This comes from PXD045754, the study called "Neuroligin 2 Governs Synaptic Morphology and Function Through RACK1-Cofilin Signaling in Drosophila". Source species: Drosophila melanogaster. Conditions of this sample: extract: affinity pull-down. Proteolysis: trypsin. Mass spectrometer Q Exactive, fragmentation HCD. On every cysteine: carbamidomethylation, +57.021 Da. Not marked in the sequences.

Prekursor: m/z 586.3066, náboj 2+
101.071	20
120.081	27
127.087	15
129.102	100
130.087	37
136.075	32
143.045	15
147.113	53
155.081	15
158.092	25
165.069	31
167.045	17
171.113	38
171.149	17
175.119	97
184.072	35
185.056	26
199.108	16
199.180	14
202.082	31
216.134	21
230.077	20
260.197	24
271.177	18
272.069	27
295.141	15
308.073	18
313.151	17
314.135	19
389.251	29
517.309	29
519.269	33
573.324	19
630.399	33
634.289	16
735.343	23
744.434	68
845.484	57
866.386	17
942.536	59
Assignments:
y1: 175.119
y6: 744.434
y8: 942.536
y7: 845.484
y5: 630.399
a2: 202.082
y3: 389.251
y4: 517.309
y1-NH3: 158.092
b2: 230.077
Imm-Q: 101.071
int(DPT): 314.135
y2-NH3: 271.177
int(PTN): 313.151
int(PTN-H2O): 295.141
Proposed peptide: NDPTNLQTLR - almost certain
Modified residues: none; Chemical formula: C48H82N16O18; Calculated mass: 1170.5993 Da; Mass error: -0.6 ppm; Cleavages seen: 7 of 9